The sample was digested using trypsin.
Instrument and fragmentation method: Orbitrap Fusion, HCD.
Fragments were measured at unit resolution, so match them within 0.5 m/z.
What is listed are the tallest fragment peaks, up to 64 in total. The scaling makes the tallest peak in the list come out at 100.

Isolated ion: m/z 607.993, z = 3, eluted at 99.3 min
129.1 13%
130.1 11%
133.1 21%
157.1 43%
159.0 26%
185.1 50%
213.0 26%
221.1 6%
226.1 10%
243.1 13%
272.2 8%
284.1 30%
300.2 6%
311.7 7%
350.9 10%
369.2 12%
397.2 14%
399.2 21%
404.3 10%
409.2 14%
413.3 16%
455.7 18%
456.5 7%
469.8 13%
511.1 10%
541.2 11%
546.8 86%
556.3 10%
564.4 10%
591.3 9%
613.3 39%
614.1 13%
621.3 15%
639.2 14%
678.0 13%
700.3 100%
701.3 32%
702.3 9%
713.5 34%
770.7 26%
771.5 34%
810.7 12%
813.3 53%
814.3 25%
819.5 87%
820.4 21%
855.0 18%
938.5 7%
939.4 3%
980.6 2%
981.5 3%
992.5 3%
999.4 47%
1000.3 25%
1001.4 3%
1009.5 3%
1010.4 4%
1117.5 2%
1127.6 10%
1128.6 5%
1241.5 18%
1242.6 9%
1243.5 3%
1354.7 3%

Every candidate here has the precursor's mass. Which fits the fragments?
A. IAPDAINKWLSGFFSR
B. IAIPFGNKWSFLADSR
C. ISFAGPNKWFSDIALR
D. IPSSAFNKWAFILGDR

Result: A, IAPDAINKWLSGFFSR. Counting the matched b and y ions gives 20 for A, 5 for B, 3 for C and 2 for D.

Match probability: 0.99
Assigned peaks: [(157.1, "a2 or y1-H2O"), (159.0, "Imm-W"), (185.1, "b2"), (350.9, "y6++"), (397.2, "b4"), (409.2, "y3"), (546.8, "y14+++"), (556.3, "y4"), (564.4, "y9++"), (613.3, "y5"), (614.1, "y5 M+1"), (621.3, "y10++"), (678.0, "y11++"), (700.3, "y6"), (701.3, "y6 M+1"), (713.5, "y12++"), (770.7, "y13++"), (813.3, "y7"), (814.3, "y7 M+1"), (819.5, "y14++"), (855.0, "y15++"), (992.5, "b9-NH3"), (999.4, "y8"), (1000.3, "y8 M+1"), (1009.5, "b9"), (1127.6, "y9"), (1128.6, "y9 M+1"), (1241.5, "y10"), (1242.6, "y10 M+1"), (1354.7, "y11")]